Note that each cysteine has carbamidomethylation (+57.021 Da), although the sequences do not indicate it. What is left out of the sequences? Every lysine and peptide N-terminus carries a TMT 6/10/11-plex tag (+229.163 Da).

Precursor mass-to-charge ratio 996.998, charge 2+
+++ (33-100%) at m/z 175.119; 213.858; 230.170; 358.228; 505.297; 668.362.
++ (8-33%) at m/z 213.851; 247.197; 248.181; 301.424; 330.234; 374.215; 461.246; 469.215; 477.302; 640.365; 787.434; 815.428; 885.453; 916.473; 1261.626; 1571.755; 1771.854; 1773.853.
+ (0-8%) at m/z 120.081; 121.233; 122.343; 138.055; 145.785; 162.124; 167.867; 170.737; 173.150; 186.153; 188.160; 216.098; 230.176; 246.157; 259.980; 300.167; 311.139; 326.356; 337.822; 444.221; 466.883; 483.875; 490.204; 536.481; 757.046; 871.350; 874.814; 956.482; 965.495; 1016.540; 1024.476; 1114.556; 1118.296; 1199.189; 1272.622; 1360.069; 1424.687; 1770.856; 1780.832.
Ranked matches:
1) QFYFTQGGNLM[Oxidation]SQAR | 99%
Modifications: oxidation on M11; Molecular formula: C85[13C]4H134N23[15N]O26S; Share of listed intensity explained: 59%; Residues the ladder does not order: Q6-N9, L10-M11
Explained peaks: {"120.081": "immonium F", "175.119": "y1", "230.170": "intact tag", "246.157": "y2", "330.234": "a1", "358.228": "b1", "374.215": "y3", "444.221": "y4-NH3", "461.246": "y4", "477.302": "a2", "505.297": "b2", "640.365": "a3", "668.362": "b3", "787.434": "a4", "815.428": "b4", "885.453": "y9-CH4SO", "916.473": "b5", "1114.556": "y11-CH4SO", "1261.626": "y12-CH4SO", "1272.622": "b9", "1424.687": "y13-CH4SO", "1571.755": "y14-CH4SO"}

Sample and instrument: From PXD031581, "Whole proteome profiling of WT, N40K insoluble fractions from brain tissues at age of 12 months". The sample was taken from Mus musculus. Conditions of this sample: run type: fraction series; material: hippocampus; time: 12 months of age; extract: RIPA-insoluble fraction (8 M urea, 2% SDS); tmt mix: wild type and N40K transgenic; fraction: 25. The digesting enzyme was trypsin. Mass spectrometer: Q Exactive HF. Fragmentation method: HCD.